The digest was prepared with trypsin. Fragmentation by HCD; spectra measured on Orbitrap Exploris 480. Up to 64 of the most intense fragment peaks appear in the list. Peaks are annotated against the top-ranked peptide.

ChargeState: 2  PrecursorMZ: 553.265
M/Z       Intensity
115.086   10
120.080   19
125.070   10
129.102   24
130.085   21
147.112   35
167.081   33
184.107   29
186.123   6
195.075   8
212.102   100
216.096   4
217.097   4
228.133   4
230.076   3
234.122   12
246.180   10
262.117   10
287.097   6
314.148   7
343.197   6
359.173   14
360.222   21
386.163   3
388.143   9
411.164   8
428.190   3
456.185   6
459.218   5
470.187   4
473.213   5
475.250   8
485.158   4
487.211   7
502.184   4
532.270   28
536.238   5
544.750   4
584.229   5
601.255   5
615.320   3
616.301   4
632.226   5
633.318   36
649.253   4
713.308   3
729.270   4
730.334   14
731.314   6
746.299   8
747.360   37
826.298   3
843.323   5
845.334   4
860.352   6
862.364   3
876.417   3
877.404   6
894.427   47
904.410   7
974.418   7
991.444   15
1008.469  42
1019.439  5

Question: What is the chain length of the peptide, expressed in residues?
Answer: Number of residues: 10.

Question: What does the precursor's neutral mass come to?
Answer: (m/z − 1.00728) × 2 = 1104.515 Da.

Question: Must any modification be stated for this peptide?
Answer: Nope.

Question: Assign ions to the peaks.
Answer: {"y1 +K": 147.112, "y2 +V": 246.180, "y3 +N": 360.222, "y4 +D": 475.250, "y5 +G": 532.270, "y6 +T": 633.318, "y7 +N": 747.360, "y8 +F": 894.427, "y9 +N": 1008.469, "b2 +PN": 212.102, "b3 +F": 359.173, "b4 +N": 473.213, "b8": 860.352, "y1-H2O": 129.102, "y1-NH3": 130.085, "y3-NH3": 343.197, "y7-NH3": 730.334, "y8-H2O": 876.417, "y8-NH3": 877.404, "y9-NH3": 991.444, "b2-NH3": 195.075, "b4-NH3": 456.185, "b8-NH3": 843.323, "a2": 184.107, "precursor-NH3^2": 544.750, "NT internal": 216.096, "DN internal": 230.076, "NF-CO internal": 234.122, "NF internal": 262.117, "GDN internal": 287.097, "GDNV internal": 386.163, "NTGD internal": 388.143, "F immonium": 120.080}

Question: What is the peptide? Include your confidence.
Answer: PNFNTGDNVK
Match probability: 0.99